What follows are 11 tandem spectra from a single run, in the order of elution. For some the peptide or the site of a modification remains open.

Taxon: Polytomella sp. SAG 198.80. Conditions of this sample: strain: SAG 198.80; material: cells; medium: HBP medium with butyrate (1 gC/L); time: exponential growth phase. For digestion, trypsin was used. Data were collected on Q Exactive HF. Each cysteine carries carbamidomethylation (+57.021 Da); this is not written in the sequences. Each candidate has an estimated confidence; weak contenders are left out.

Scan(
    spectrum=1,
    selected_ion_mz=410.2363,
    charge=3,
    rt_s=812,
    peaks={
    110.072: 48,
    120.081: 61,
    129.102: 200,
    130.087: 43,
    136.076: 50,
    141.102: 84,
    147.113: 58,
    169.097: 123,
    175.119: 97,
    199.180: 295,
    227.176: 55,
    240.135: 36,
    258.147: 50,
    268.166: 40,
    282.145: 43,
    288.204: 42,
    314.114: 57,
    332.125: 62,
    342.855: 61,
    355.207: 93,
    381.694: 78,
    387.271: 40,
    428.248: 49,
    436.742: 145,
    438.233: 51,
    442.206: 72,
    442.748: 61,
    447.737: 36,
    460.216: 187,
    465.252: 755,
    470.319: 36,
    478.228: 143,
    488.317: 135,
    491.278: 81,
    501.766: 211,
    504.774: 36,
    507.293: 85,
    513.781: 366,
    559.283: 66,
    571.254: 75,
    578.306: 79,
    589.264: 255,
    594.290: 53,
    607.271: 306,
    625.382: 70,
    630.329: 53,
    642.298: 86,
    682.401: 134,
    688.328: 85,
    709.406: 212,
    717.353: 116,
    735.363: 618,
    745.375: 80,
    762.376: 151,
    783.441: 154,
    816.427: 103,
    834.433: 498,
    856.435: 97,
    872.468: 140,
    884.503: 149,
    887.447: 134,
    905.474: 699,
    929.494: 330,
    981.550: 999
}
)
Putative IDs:
#1 LIPAVKEW[+15.9949]EK [0.75]
#2 other [0.25]
Fragment matches: [(129.102, "y1-H2O"), (130.087, "y1-NH3"), (147.113, "y1"), (199.180, "a2"), (227.176, "b2"), (258.147, "y2-H2O"), (268.166, "int PAV"), (428.248, "int AVKE"), (460.216, "y3-H2O"), (478.228, "y3"), (501.766, "y8++"), (559.283, "int VKEW[+15.9949]"), (589.264, "y4-H2O"), (607.271, "y4"), (717.353, "y5-H2O"), (735.363, "y5"), (816.427, "y6-H2O"), (834.433, "y6"), (905.474, "y7")]

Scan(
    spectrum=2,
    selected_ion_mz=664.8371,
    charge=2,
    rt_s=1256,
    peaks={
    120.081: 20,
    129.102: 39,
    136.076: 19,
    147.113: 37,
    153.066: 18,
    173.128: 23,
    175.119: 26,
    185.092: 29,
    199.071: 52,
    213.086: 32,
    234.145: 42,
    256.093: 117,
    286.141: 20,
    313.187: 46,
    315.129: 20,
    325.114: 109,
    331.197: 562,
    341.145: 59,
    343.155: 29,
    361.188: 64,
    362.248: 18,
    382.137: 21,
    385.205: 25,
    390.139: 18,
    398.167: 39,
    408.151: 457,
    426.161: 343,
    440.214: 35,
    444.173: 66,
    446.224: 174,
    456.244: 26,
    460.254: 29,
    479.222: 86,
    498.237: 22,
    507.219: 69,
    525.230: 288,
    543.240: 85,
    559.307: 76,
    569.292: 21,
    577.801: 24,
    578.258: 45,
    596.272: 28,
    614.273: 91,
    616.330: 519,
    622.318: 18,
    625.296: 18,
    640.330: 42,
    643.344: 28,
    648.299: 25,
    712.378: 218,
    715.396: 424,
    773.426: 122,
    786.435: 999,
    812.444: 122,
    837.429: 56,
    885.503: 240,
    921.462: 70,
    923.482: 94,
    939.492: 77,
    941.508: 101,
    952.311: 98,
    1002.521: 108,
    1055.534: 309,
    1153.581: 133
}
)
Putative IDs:
#1 TN[-17.0265]GSTVAVGIDPSK [0.70]
#2 other [0.30]
Fragment matches: [(129.102, "y1-H2O"), (147.113, "y1"), (185.092, "int PS"), (199.071, "b2"), (213.086, "int DP"), (234.145, "y2"), (256.093, "b3"), (286.141, "int GID"), (313.187, "y3-H2O"), (325.114, "b4-H2O"), (331.197, "y3"), (385.205, "y8-NH3++"), (426.161, "b5-H2O"), (444.173, "b5"), (446.224, "y4"), (525.230, "b6-H2O"), (543.240, "b6"), (559.307, "y5"), (596.272, "b7-H2O"), (614.273, "b7"), (616.330, "y6"), (715.396, "y7"), (786.435, "y8"), (885.503, "y9")]

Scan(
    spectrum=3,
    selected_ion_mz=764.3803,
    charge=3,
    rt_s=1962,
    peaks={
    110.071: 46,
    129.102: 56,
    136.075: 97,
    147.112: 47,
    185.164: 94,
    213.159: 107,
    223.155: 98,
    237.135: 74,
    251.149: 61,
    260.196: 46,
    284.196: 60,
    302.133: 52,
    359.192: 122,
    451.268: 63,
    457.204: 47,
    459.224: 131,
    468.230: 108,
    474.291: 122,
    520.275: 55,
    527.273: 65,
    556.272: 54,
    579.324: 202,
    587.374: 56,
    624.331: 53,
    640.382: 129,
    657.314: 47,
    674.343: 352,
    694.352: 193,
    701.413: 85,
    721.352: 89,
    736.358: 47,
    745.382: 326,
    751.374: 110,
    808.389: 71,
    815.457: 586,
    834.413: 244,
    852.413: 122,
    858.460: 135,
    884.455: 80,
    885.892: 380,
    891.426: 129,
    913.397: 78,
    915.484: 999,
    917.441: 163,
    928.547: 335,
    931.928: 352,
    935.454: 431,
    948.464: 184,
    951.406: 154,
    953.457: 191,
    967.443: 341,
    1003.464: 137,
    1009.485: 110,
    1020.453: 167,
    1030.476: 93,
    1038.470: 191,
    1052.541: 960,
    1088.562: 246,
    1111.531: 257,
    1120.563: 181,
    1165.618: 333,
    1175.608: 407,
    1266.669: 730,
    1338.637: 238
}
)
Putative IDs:
#1 HVTIQN[+0.9840]GTTYSCINNIDVLK [0.99]
Intensity explained: 32%; Order taken from the database: H1-V2, T3-I4, D17-V18
Fragment matches: [(110.071, "immonium H"), (129.102, "y1-H2O"), (136.075, "immonium Y"), (147.112, "y1"), (237.135, "b2"), (260.196, "y2"), (451.268, "b4"), (457.204, "int NNID"), (468.230, "b9-H2O++"), (474.291, "y4"), (579.324, "b5"), (587.374, "y5"), (694.352, "b6"), (701.413, "y6"), (751.374, "b7"), (815.457, "y7"), (834.413, "b8-H2O"), (852.413, "b8"), (928.547, "y8"), (935.454, "b9-H2O"), (953.457, "b9"), (1088.562, "y9"), (1175.608, "y10")]

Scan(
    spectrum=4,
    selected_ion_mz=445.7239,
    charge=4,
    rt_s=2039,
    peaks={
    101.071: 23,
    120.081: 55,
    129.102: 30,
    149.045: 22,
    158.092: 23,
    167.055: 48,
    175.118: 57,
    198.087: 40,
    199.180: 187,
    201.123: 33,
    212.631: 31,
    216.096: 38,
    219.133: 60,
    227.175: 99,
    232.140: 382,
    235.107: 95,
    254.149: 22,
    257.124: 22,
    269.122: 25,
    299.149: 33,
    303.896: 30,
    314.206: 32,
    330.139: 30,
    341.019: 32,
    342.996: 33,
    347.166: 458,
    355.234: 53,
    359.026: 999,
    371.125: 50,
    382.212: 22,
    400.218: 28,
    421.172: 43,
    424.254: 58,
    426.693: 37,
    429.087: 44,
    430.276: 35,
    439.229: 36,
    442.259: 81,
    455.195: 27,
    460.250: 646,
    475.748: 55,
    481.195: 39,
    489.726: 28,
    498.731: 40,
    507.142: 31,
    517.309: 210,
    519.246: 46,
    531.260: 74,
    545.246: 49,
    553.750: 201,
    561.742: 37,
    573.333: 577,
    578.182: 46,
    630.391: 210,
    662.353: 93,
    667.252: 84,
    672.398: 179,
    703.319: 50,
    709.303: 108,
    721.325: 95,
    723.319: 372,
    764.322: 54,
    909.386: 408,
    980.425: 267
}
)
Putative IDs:
#1 LIQSAADEGAQVILDGR and an aluminium ion in place of three protons (+23.958 Da), position not fixed by the fragments [0.90]
Fragment matches: [(101.071, "immonium Q"), (158.092, "y1-NH3"), (175.118, "y1"), (198.087, "int QS-H2O"), (199.180, "a2"), (216.096, "int QS"), (227.175, "b2"), (232.140, "y2"), (257.124, "int GAQ"), (330.139, "y3-NH3"), (347.166, "y3"), (355.234, "b3"), (400.218, "int IQSA"), (424.254, "b4-H2O"), (460.250, "y4"), (573.333, "y5"), (672.398, "y6"), (723.319, "b7"), (909.386, "b9"), (980.425, "b10")]

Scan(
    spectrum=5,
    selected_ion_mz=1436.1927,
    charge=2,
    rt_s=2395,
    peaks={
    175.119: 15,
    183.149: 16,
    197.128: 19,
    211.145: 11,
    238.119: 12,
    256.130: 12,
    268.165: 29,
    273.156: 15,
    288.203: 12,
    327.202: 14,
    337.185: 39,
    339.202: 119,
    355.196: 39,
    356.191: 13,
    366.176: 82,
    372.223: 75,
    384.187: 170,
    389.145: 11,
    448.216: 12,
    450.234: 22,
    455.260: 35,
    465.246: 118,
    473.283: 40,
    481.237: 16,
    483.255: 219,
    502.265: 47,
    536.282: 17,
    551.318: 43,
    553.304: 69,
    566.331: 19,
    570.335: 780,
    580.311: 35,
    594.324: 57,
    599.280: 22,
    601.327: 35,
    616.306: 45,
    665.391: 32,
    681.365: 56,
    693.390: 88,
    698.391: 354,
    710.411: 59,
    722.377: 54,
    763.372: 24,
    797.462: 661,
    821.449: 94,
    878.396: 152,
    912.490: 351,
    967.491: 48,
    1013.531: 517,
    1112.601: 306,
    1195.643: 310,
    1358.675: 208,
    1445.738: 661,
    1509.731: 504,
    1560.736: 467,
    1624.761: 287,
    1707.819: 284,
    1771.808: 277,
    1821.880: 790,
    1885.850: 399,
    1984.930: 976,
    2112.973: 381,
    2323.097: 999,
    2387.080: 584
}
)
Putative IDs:
#1 VPASQPIQYNFDSYM[+15.9949]VTDVQPGQLR with an M+2 precursor [0.98]
Intensity explained: 71%; Order taken from the database: V1-P2, N10-F11, S13-M15, G22-Q23
Fragment matches: [(175.119, "y1"), (183.149, "int PI-CO"), (197.128, "b2"), (211.145, "int PI"), (238.119, "int PAS-H2O"), (256.130, "int PAS"), (268.165, "b3"), (288.203, "y2"), (327.202, "a4"), (337.185, "b4-H2O"), (339.202, "int QPI"), (355.196, "b4"), (384.187, "int PASQ"), (455.260, "a5"), (465.246, "b5-H2O"), (473.283, "y4"), (481.237, "int PASQP"), (483.255, "b5"), (502.265, "int PIQY"), (553.304, "y5-NH3"), (570.335, "y5"), (580.311, "b6"), (594.324, "int PASQPI"), (616.306, "int PIQYN"), (681.365, "y6-NH3"), (693.390, "b7"), (698.391, "y6"), (763.372, "int PIQYNF"), (797.462, "y7"), (821.449, "b8"), (912.490, "y8"), (967.491, "b9-NH3"), (1013.531, "y9"), (1112.601, "y10"), (1195.643, "y11-CH4SO"), (1445.738, "y13-CH4SO"), (1509.731, "y13"), (1624.761, "y14"), (1707.819, "y15-CH4SO"), (1821.880, "y16-CH4SO"), (1885.850, "y16"), (1984.930, "y17-CH4SO")]

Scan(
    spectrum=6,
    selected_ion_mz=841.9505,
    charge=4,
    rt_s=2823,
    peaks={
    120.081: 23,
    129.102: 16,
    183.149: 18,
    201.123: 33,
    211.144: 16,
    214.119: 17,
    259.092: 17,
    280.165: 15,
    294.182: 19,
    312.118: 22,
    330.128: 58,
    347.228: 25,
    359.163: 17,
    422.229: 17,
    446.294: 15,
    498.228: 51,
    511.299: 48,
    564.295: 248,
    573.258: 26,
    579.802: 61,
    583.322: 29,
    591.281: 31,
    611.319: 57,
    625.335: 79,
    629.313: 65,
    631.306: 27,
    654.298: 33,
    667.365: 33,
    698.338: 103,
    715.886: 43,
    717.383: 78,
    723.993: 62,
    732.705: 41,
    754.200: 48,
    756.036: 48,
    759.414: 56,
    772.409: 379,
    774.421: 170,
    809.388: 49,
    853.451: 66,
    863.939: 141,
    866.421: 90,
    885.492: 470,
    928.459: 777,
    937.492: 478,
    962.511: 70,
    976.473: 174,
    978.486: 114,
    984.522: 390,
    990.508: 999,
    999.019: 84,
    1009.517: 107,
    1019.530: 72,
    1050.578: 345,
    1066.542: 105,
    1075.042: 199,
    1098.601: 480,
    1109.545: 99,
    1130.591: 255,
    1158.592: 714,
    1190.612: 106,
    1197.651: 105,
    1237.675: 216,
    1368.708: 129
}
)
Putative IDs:
#1 RMYLPLSEPAPLKDDEPITVNVLFNHVQK with an M+1 precursor [0.99]
Intensity explained: 62%; Order taken from the database: R1-L4, P5-L6, S7-E8, P9-A10, P11-L12, K13-D15, P17-T19, H26-K29
Fragment matches: [(120.081, "immonium F"), (129.102, "y1-H2O"), (183.149, "int LP-CO"), (201.123, "int LS"), (211.144, "int LP"), (214.119, "int VN"), (422.229, "b7-H2O++"), (511.299, "y4"), (564.295, "b4"), (579.802, "b10++"), (625.335, "y5"), (772.409, "y6"), (774.421, "b6"), (863.939, "b15++"), (885.492, "y7"), (928.459, "b16++"), (962.511, "a8"), (990.508, "b8"), (1075.042, "b19-H2O++"), (1098.601, "y9"), (1130.591, "y20-NH3++"), (1158.592, "b10"), (1190.612, "b21++"), (1197.651, "y10"), (1368.708, "b12")]

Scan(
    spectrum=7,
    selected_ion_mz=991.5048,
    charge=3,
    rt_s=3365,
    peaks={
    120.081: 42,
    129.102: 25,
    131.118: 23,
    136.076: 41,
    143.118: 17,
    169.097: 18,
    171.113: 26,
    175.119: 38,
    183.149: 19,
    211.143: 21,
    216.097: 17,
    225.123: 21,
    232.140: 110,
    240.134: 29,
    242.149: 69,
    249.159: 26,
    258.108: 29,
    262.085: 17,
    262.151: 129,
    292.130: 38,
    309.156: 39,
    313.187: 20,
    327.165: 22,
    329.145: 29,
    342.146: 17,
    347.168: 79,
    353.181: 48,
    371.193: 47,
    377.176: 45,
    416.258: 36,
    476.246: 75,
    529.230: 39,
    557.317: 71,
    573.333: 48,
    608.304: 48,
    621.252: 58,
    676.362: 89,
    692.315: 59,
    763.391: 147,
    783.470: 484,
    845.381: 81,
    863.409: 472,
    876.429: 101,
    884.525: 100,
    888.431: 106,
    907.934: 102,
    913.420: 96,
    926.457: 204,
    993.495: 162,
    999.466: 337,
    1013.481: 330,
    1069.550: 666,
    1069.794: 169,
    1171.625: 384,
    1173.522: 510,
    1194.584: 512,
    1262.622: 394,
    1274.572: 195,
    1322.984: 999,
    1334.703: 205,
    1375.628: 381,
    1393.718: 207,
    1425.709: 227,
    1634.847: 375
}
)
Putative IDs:
#1 IQEASYIYQELGDKYTWTPLLLN[+0.9840]GR [0.98]
Intensity explained: 22%; Order taken from the database: I1-Q2, A4-Y6, I7-L11, G12-K14, T16-W17, P19-L20
Fragment matches: [(136.076, "immonium Y"), (175.119, "y1"), (225.123, "b2-NH3"), (232.140, "y2"), (242.149, "b2"), (329.145, "int QEA"), (347.168, "y3"), (353.181, "b3-H2O"), (371.193, "b3"), (573.333, "y5"), (692.315, "b6"), (783.470, "y7"), (884.525, "y8"), (1171.625, "y10"), (1334.703, "y11"), (1634.847, "y14")]

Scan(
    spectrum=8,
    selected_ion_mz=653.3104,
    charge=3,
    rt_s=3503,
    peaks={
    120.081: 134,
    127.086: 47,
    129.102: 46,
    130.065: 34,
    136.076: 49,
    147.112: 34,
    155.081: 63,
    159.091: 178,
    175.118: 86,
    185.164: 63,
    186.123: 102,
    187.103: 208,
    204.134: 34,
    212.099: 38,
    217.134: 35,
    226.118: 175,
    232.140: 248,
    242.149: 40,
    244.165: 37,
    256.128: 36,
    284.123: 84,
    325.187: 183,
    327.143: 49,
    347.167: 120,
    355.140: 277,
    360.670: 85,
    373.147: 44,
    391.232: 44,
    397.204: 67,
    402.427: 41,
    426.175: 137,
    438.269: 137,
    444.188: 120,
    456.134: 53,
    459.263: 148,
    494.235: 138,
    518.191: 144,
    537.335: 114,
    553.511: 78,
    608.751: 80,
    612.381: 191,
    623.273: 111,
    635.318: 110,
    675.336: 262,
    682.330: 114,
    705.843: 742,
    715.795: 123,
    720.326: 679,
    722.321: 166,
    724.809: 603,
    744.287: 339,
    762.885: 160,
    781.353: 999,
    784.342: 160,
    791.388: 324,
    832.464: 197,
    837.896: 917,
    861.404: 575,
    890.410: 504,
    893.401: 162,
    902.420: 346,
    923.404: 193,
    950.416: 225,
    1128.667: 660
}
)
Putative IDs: no peptide assigned

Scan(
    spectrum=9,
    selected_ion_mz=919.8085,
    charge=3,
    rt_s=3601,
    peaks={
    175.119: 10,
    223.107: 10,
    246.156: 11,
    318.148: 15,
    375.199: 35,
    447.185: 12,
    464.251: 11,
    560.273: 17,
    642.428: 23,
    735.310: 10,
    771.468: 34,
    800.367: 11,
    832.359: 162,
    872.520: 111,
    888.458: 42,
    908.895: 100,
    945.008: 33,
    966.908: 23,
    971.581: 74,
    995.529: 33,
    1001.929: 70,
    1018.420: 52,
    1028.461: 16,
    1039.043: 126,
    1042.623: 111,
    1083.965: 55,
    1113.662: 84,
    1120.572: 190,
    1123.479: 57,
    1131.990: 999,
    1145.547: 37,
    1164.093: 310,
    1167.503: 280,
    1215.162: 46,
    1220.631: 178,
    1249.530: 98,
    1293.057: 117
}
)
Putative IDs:
#1 VAM[+15.9949]LSYSTLGSGAGPDVAAVTEAIAIVR, carrying a sodium ion in place of a proton (+21.982 Da) at an undetermined site [0.90]
Fragment matches: [(175.119, "y1"), (318.148, "b3"), (642.428, "y6"), (771.468, "y7"), (872.520, "y8"), (888.458, "y19++"), (945.008, "y20++"), (971.581, "y9"), (995.529, "y21++"), (1039.043, "y22++"), (1042.623, "y10"), (1113.662, "y11"), (1120.572, "y23++"), (1164.093, "y24++"), (1220.631, "y25++")]

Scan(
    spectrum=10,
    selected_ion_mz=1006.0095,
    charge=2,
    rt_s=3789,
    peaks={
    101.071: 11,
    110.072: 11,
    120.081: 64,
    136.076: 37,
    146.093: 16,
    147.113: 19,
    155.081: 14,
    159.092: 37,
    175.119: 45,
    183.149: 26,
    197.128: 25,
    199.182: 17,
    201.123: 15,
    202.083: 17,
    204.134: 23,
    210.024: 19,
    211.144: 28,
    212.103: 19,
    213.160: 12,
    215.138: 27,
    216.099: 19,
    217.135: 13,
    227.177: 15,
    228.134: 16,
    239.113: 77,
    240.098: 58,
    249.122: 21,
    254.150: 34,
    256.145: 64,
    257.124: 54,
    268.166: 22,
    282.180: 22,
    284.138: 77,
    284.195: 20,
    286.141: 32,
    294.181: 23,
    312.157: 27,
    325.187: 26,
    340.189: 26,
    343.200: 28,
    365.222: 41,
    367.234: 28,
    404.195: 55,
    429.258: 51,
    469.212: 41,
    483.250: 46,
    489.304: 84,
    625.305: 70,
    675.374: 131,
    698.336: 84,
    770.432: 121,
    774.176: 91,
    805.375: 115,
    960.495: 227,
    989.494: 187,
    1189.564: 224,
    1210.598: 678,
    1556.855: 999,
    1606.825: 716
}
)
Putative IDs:
#1 QQFPWISYGDLWTLAGK with an M+1 precursor [0.85]
#2 other [0.15]
Intensity explained: 41%; Order taken from the database: P4-I6, S7-L11, T13-A15
Fragment matches: [(101.071, "a1"), (120.081, "immonium F"), (136.076, "immonium Y"), (147.113, "y1"), (159.092, "immonium W"), (204.134, "y2"), (239.113, "b2-H2O"), (240.098, "b2-NH3"), (257.124, "b2"), (286.141, "int GDL"), (343.200, "int TLAG"), (404.195, "b3"), (489.304, "y5"), (675.374, "y6"), (1210.598, "y11"), (1606.825, "y14")]

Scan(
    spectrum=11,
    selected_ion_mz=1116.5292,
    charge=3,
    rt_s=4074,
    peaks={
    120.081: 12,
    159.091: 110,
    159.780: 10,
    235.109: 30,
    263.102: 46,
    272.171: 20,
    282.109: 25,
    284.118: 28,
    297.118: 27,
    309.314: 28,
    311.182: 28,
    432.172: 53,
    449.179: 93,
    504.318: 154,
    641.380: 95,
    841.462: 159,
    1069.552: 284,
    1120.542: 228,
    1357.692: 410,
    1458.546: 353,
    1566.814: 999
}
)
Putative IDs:
#1 DFWLQDAIADLSDECPITWVEAEHPLFK with an M+2 precursor [0.85]
#2 other [0.15]
Intensity explained: 62%; Order taken from the database: D1-F2, L4-C15, P16-W19, V20-E21, A22-E23, P25-K28
Fragment matches: [(120.081, "immonium F"), (159.091, "immonium W"), (235.109, "a2"), (263.102, "b2"), (449.179, "b3"), (504.318, "y4"), (641.380, "y5"), (841.462, "y7"), (1069.552, "y9"), (1566.814, "y13")]